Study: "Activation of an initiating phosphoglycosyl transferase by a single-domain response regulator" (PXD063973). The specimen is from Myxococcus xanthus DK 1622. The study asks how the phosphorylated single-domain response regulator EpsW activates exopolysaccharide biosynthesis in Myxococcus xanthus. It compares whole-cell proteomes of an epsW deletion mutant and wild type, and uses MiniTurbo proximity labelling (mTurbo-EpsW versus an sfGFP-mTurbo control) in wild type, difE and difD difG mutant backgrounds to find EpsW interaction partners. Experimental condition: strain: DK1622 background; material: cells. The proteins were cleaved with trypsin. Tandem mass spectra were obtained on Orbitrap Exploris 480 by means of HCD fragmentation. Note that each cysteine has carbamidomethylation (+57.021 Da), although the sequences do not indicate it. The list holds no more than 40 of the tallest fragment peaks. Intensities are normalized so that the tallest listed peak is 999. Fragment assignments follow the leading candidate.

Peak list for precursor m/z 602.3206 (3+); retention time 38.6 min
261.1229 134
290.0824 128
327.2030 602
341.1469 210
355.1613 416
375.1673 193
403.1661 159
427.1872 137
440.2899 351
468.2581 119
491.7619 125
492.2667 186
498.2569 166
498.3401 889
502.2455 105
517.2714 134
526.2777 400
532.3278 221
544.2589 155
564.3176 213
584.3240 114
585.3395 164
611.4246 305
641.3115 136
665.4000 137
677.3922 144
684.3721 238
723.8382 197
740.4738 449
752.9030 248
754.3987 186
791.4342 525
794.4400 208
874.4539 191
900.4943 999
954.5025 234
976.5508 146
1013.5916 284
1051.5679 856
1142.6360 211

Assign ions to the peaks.
mz,ion
375.1673,int. PYN
517.2714,y8-H2O++
526.2777,y8++
544.2589,b5
564.3176,y4
641.3115,b6
677.3922,y5
754.3987,b7
791.4342,y6
954.5025,y7
1051.5679,y8

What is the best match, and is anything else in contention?
ITDVDPIPYNLLFER [firm, 99%]
Looks chimeric with: VQVIPQELCELPLLR (3+), giving b3 327.2030, y4 498.3401, y5 611.4246, b6 665.4000, b7 794.4400, y7 900.4943